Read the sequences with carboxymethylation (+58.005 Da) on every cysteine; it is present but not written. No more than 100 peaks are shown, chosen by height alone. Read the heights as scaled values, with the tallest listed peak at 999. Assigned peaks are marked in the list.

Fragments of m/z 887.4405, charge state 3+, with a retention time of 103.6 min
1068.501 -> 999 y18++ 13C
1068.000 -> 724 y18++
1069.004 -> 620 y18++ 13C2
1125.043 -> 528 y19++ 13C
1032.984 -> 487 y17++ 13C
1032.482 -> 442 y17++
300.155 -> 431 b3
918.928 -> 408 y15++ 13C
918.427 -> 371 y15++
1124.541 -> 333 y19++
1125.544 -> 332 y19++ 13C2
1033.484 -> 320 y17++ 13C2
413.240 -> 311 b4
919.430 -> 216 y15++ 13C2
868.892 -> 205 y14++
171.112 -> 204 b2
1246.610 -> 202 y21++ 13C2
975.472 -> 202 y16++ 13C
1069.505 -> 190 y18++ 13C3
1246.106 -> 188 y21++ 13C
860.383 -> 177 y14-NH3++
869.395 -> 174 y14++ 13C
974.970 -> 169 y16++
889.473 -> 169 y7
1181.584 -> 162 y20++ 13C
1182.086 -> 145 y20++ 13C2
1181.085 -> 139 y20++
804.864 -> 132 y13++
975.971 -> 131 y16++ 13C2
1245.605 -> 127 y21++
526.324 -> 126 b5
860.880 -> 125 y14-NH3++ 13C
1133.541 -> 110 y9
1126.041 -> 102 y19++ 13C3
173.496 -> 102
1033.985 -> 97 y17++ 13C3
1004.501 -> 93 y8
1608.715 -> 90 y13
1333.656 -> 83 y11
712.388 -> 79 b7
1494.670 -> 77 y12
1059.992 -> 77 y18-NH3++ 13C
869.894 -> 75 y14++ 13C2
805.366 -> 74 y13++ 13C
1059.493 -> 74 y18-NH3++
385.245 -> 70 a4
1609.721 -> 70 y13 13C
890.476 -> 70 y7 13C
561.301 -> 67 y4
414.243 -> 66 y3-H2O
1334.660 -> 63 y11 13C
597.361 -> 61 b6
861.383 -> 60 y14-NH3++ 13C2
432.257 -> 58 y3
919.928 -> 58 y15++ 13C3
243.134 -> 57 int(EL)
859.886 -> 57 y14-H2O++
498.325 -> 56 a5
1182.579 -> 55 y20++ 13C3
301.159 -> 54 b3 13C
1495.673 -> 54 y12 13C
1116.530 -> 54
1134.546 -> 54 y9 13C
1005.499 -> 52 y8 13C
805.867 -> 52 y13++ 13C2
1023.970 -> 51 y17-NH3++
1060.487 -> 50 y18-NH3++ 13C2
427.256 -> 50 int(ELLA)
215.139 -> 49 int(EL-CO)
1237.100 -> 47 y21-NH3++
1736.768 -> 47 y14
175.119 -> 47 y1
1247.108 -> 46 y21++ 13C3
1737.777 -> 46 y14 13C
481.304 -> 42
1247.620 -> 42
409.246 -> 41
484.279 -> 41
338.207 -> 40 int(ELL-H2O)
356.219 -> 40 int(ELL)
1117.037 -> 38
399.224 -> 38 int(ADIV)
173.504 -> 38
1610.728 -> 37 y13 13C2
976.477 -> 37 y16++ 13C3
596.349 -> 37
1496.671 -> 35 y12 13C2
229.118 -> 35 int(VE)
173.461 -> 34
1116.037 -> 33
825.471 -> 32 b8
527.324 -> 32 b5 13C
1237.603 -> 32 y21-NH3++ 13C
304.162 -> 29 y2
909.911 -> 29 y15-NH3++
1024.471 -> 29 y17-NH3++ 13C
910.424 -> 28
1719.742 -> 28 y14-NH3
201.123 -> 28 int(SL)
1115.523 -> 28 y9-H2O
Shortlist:
* AVELLADIVQNCSLEDSQIEKER | 99%
Elemental formula: C111H186N30O43S
Monoisotopic mass: 2659.3011 Da
Explained intensity: 96%
Bond coverage: 18 of 22
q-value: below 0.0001
Neutral mass: 2659.300 Da

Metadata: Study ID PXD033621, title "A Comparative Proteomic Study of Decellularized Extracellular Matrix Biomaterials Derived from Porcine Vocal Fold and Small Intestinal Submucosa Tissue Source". Species of origin: Sus scrofa. Sample details: material: vocal fold; treatment: native (not decellularized). Digest: trypsin. Mass spectrometer used: Orbitrap Fusion.